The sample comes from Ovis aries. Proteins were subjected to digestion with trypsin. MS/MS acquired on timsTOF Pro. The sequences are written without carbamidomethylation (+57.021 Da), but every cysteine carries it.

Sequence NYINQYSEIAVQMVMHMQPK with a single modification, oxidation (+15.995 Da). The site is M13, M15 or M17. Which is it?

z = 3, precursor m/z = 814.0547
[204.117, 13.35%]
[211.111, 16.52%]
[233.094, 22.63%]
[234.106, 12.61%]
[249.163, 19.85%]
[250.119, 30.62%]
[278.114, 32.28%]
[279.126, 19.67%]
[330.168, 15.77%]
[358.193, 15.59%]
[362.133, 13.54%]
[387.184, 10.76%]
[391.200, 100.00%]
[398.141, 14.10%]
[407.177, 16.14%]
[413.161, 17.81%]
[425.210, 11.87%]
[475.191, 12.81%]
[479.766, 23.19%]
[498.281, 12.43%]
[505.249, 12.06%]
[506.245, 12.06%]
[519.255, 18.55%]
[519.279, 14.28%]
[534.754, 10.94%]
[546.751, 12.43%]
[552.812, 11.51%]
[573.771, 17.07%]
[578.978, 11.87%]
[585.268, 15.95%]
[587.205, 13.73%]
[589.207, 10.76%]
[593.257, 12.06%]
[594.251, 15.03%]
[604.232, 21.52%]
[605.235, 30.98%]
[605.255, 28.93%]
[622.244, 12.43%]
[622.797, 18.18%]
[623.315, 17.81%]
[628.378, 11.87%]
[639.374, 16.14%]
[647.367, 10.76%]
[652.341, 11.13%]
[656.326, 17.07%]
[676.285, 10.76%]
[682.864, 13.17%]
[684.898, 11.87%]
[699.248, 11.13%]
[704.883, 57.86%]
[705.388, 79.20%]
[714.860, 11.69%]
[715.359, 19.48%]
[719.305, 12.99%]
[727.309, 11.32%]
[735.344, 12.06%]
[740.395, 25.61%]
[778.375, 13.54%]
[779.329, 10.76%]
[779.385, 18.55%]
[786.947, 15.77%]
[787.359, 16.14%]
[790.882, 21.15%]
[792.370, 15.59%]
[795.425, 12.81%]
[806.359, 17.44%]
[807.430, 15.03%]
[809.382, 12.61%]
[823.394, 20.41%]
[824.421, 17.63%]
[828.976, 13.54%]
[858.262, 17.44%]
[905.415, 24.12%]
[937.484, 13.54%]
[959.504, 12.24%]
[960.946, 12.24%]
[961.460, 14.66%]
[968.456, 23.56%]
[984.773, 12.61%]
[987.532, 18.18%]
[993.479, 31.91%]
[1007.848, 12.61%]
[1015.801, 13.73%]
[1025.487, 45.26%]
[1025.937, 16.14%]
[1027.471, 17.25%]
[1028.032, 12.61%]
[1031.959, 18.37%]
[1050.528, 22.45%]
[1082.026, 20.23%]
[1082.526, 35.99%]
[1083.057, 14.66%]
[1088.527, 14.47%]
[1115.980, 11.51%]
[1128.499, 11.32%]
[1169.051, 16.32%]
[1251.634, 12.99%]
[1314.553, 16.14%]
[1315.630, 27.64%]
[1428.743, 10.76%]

Agreement with y4 at 519.255, y5 at 656.326 and b16++ at 961.460 is found for M17 but not for M15. The evidence from y4 at 519.255, y5 at 656.326 and y6 at 787.359 fits M17 and not M13. Site: M17. Peptide: NYINQYSEIAVQMVMHM(ox)QPK.

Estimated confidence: confident
What each peak is: a2 (250.119); b2 (278.114); internal SEI (330.168); b3 (391.200); internal HM(ox)Q (413.161); b4 (505.249); y4 (519.255); y10++ (622.797); y5 (656.326); y12-CH4SO++ (682.864); y12++ (714.860); y12++ isotope (715.359); b6-NH3 (779.329); y13++ (779.385); y6 (787.359); b16++ (961.460); y16++ (968.456); y17-CH4SO++ (993.479); y17++ (1025.487); y18++ (1082.026); y18++ isotope (1082.526); y9-NH3 (1128.499); y11-CH4SO (1251.634); y11 (1315.630); y12 (1428.743)